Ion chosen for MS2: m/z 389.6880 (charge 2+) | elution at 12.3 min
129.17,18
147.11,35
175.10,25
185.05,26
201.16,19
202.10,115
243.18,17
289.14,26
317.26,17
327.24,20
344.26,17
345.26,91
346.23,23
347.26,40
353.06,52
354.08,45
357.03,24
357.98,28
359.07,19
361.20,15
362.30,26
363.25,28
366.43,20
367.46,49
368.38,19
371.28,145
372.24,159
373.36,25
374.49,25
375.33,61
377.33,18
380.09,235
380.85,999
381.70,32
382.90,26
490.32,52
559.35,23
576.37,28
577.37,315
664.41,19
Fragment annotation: 175.10 is y1 | 185.05 is b2-NH3 | 202.10 is b2 | 289.14 is b3 | 375.33 is y3 | 380.85 is precursor-H2O++ | 490.32 is y4 | 559.35 is y5-H2O | 576.37 is a6 | 577.37 is y5
Best hit: SNSDSLR [0.99]
Modifications: none
Formula: C29H51N11O14
Cleavages seen: 4 of 6
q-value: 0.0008
Protein: Acd (acd, Q5S4P9)
Residues: 86-92
Organism: Clostridioides difficile
Order taken from the database: S1-N2, S5-L6

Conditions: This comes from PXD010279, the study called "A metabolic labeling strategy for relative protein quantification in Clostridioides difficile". The specimen is from Clostridioides difficile 630. Recorded for this sample: strain: 630Δerm; material: cells; extract: cytosolic protein fraction; medium: brain heart infusion (BHI) complex medium; time: early stationary phase; internal standard: 15N-labelled cells grown on 15N-CDCM. Digested with trypsin. Tandem mass spectra were obtained on LTQ Orbitrap Velos by means of CID fragmentation. Expect fragment mass errors of up to 0.5 m/z.